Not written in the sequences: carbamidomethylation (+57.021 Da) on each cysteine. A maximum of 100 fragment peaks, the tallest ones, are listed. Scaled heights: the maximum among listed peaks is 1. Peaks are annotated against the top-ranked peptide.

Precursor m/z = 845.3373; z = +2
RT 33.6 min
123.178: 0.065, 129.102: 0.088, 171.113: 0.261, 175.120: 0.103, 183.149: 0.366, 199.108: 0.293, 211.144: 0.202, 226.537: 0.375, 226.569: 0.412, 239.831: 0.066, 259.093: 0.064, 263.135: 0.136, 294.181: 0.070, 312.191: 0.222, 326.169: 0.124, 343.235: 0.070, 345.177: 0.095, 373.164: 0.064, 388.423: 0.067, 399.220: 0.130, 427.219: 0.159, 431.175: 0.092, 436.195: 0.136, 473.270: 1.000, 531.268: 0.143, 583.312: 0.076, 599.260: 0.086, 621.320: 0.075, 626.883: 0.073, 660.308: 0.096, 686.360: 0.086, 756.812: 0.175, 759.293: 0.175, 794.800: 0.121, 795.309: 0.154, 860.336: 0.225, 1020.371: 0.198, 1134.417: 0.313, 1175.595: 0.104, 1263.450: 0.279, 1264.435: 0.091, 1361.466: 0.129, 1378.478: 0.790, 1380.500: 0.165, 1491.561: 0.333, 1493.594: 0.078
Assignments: a2 = 171.113, y1 = 175.120, int PI-28 = 183.149, b2 = 199.108, int PI = 211.144, b3-18 = 294.181, b3 = 312.191, int PID = 326.169, a4 = 399.220, b4 = 427.219, y3 = 436.195, y4 = 599.260, y5 = 759.293, y12(2+) = 794.800, y6 = 860.336, y7 = 1020.371, y8 = 1134.417, y9 = 1263.450, y10-17 = 1361.466, y10 = 1378.478, y11 = 1491.561
Sequence: TPIDENCTCYTCR
Confidence: high
Not ruled out: nothing close
Modified residues: only the fixed ones
Molecular formula: C66H104N20O26S3
Calculated mass: 1688.6593 Da
Error: +0.5 ppm
Matched intensity: 55%
Bonds covered: 11 of 12
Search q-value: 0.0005
From protein: Queuine tRNA-ribosyltransferase (tgt, A0ABX5QSM2)
Species: Fervidobacterium changbaicum

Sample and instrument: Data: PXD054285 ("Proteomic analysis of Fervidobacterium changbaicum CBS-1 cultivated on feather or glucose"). Sample species: Fervidobacterium changbaicum. Experimental condition: strain: CBS-1; genome: CP026721. The protein sample was treated with trypsin for digestion. Measured on Orbitrap Exploris 480.